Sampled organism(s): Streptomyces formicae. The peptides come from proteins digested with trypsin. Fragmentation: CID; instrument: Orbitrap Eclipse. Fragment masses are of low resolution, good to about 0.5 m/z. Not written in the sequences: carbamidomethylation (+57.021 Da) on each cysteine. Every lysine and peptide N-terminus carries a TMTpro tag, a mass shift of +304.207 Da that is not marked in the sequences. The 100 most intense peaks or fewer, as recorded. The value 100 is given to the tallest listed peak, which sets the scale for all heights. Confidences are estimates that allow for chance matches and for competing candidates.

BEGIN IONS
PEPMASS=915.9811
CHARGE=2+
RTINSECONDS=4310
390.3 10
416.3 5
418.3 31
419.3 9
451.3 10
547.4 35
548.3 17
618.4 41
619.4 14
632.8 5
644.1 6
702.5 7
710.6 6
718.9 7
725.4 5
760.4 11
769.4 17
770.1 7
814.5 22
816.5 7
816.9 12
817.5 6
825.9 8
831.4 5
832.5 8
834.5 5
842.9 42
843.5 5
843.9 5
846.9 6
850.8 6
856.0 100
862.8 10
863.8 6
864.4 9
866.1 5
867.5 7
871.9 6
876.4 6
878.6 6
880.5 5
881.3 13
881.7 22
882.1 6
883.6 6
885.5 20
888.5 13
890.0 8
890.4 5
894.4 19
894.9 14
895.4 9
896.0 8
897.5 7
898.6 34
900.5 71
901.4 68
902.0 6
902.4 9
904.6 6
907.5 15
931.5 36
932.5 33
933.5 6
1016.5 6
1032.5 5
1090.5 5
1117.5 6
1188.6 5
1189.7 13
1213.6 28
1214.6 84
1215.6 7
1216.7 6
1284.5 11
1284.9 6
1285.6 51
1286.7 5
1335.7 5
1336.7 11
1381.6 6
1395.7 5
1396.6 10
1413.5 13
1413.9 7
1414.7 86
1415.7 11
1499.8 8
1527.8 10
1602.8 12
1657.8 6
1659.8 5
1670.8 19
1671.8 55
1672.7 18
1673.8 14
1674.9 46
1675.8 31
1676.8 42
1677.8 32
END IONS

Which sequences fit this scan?
IEAPTDTGVFYGTR (99%)

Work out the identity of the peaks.
m/z 390.3: a1
m/z 418.3: b1
m/z 419.3: b1 M+1
m/z 547.4: b2
m/z 618.4: b3
m/z 619.4: b3 M+1
m/z 725.4: y6-NH3
m/z 816.5: b5
m/z 900.5: y8
m/z 931.5: b6
m/z 1032.5: b7
m/z 1188.6: b9
m/z 1213.6: y11
m/z 1284.5: y12
m/z 1335.7: b10
m/z 1395.7: y13-H2O
m/z 1396.6: y13-NH3
m/z 1527.8: a12

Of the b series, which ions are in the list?
b1, b2, b3, b5, b6, b7, b9 and b10.

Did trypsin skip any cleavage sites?
Zero missed sites.

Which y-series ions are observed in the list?
y8, y11 and y12.